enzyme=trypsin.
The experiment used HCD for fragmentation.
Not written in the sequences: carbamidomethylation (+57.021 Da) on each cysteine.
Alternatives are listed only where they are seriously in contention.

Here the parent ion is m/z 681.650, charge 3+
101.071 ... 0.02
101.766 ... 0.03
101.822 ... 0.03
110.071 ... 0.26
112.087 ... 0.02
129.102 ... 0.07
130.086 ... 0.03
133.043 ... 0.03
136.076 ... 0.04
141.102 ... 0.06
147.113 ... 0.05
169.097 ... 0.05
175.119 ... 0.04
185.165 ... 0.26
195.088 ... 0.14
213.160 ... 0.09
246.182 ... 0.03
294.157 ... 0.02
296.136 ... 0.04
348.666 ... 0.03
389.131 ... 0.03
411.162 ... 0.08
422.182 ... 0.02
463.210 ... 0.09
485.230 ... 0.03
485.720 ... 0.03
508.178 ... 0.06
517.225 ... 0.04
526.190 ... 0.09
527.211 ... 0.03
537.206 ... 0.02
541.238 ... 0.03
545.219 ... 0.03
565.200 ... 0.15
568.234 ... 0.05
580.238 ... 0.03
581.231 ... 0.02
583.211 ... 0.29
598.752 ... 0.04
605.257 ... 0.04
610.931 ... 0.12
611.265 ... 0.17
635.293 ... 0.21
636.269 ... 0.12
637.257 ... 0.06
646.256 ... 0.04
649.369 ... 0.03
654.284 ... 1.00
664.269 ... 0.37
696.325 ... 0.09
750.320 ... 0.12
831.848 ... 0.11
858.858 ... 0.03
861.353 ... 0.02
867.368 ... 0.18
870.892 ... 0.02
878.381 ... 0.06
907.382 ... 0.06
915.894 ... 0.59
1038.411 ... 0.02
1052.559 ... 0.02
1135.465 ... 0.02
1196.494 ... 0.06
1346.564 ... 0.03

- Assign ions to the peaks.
  Imm-Q	101.071
Imm-R-NH3	112.087
Imm-C(cam)	133.043
y1	175.119
a2	185.165
b2	213.160
y3	422.182
int(PACR)	485.230
y10 2+	568.234
y16 3+	610.931
y16 3+ isotope	611.265
y6	635.293
int(PACRPN)	696.325
y7	750.320
y14 2+	831.848
y15-NH3 2+	858.858
y8-NH3	861.353
y15 2+	867.368
y8	878.381
y16-NH3 2+	907.382
y16 2+	915.894
y9	1038.411
y10	1135.465
y12	1346.564

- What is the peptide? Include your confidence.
  VLPACRPNPCQN(deam)GGVCSR (secure)